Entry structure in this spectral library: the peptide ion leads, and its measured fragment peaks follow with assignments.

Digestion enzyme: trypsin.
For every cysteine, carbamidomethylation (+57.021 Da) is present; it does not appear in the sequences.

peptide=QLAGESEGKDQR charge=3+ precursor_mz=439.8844
	(129.102,100.0)
	(303.177,60.3) [y2]
	(538.753,34.9) [y10^2]
	(197.128,34.3)
	(503.232,31.8) [y9^2]
	(750.377,29.2)
	(433.881,26.1) [p-H2O^3]
	(431.228,24.6)
	(651.310,21.3)
	(147.113,20.5)
	(603.320,20.4) [y5]
	(175.119,18.3) [y1]
	(196.144,15.6)
	(410.201,15.5) [y7^2]
	(302.164,14.9) [y5^2]
	(499.234,12.4) [b10-H2O^2]
	(130.086,12.3)
	(214.155,11.1) [a2]
	(110.071,10.9)
	(369.714,8.8)
	(732.362,8.8) [y6]
	(418.203,8.5) [y3]
	(733.351,8.1)
	(102.055,8.1) [imm E]
	(101.071,7.9) [a1]
	(183.149,7.7)
	(224.139,7.6) [b2-H2O]
	(383.180,7.6)
	(187.143,7.3)
	(664.302,6.9)
	(129.066,6.8) [internal-AG]
	(465.713,6.8) [y8-H2O^2]
	(774.322,6.6)
	(345.871,6.6)
	(703.286,6.5)
	(136.075,6.4)
	(226.118,6.4)
	(522.265,6.2)
	(217.082,6.2) [internal-ES]
	(115.086,5.9)
	(120.081,5.8)
	(143.081,5.8)
	(225.124,5.8) [b2-NH3]
	(738.422,5.6)
	(819.393,5.5) [y7]
	(187.071,5.5) [internal-GE]
	(258.109,5.0) [internal-AGE]
	(408.227,4.6)
	(382.706,3.5)
	(407.727,3.5)
	(129.113,3.5) [imm R]
	(601.295,3.4)
	(261.154,3.4)
	(141.065,3.3)
	(765.349,3.3)
	(430.727,3.2)
	(474.724,3.1) [y8^2]
	(214.119,3.1)
	(457.148,3.0)
	(296.158,2.9) [b3-NH3]
	(481.238,2.9) [b5-H2O]
	(101.107,2.9) [imm K]
	(393.149,2.9)
	(494.230,2.7) [y9-H2O^2]
Confidence: high

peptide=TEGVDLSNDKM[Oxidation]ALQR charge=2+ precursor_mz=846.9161
	(814.914,100.0) [p-CH4SO^2]
	(731.869,29.1) [y13^2]
	(288.118,28.8) [b3]
	(1078.530,26.1) [y9]
	(231.097,20.8) [b2]
	(837.909,20.3) [p-H2O^2]
	(1306.638,18.9) [y11]
	(175.119,17.9) [y1]
	(699.870,17.5) [y13-CH4SO^2]
	(596.310,16.7) [y10^2]
	(1310.520,15.6)
	(129.102,15.6)
	(1014.534,15.4) [y9-CH4SO]
	(359.191,14.6) [a4]
	(989.470,12.4)
	(1191.613,11.7) [y10]
	(762.429,11.2) [y6]
	(653.826,11.1) [y11^2]
	(487.295,10.5) [y4]
	(502.213,10.3) [b5]
	(203.102,10.1) [a2]
	(1242.641,9.9) [y11-CH4SO]
	(838.895,9.4)
	(991.491,9.2) [y8]
	(806.417,8.6)
	(698.429,8.0) [y6-CH4SO]
	(837.401,7.3)
	(797.353,7.3)
	(387.186,6.9) [b4]
	(303.177,6.7) [y2]
	(634.332,6.4) [y5]
	(1127.611,6.2) [y10-CH4SO]
	(1015.523,6.2)
	(1061.509,6.1) [y9-NH3]
	(806.897,6.0)
	(829.399,5.9)
	(597.293,5.8)
	(147.113,5.6)
	(621.825,5.5) [y11-CH4SO^2]
	(877.452,5.5) [y7]
	(805.911,5.5)
	(136.075,5.5)
	(416.260,5.4) [y3]
	(272.123,5.3) [internal-GVD]
	(1398.714,5.0)
	(988.968,4.8)
	(1496.633,4.6)
	(796.388,4.4) [y14^2]
	(199.107,4.1)
	(564.313,4.0) [y10-CH4SO^2]
	(484.204,3.0) [b5-H2O]
	(587.300,2.8) [y10-H2O^2]
	(834.401,2.7)
	(1285.607,2.6)
	(723.358,2.6) [y13-NH3^2]
	(703.358,2.5) [y12^2]
	(1253.508,2.5)
	(171.112,2.5)
	(516.229,2.5)
	(268.128,2.4)
	(1462.742,2.4)
	(790.378,2.4)
	(1409.586,2.4)
	(974.472,2.3) [y8-NH3]
Confidence: high

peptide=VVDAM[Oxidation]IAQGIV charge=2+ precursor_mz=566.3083
	(86.097,100.0) [imm L/I]
	(120.081,19.6)
	(129.102,14.7)
	(136.076,14.0)
	(171.113,11.3)
	(143.118,10.2)
	(171.149,8.7) [a2]
	(175.120,8.6)
	(118.087,8.4) [y1]
	(728.369,6.6)
	(84.081,6.4)
	(233.165,5.9)
	(147.113,5.9)
	(130.086,5.8)
	(199.145,5.6) [b2]
	(215.139,5.1)
	(901.450,5.0) [b9]
	(914.474,4.6)
	(101.072,4.6) [imm Q]
	(110.072,4.5)
	(199.180,4.4)
	(185.165,3.7)
	(187.144,3.7)
	(261.159,3.4)
	(1077.532,3.4)
	(915.466,3.3) [y9-H2O]
	(84.045,3.3) [imm Q-NH3]
	(130.065,3.3)
	(703.303,3.2)
	(201.124,3.1)
	(102.055,3.1)
	(244.091,2.9)
	(645.324,2.8) [b6]
	(157.134,2.8)
	(173.128,2.7)
	(532.241,2.7) [b5]
	(318.148,2.7)
	(358.687,2.6)
	(169.134,2.6)
	(157.097,2.6)
	(104.053,2.5) [imm M]
	(185.129,2.5)
	(197.129,2.5)
	(827.432,2.5)
	(518.222,2.4)
	(159.092,2.3)
	(363.167,2.3)
	(451.225,2.2)
	(249.161,2.2)
	(334.106,2.2) [internal-DAM[Oxidation]]
	(540.287,2.2)
	(837.447,2.2) [b9-CH4SO]
	(213.160,2.0) [y2-H2O]
	(716.370,2.0) [b7]
	(200.104,2.0)
	(546.261,1.9)
	(427.205,1.9)
	(129.066,1.8)
	(504.244,1.8)
	(254.150,1.8)
	(391.162,1.8)
	(433.177,1.8) [internal-VDAM[Oxidation]]
	(231.171,1.8) [y2]
	(263.103,1.8)
Confidence: high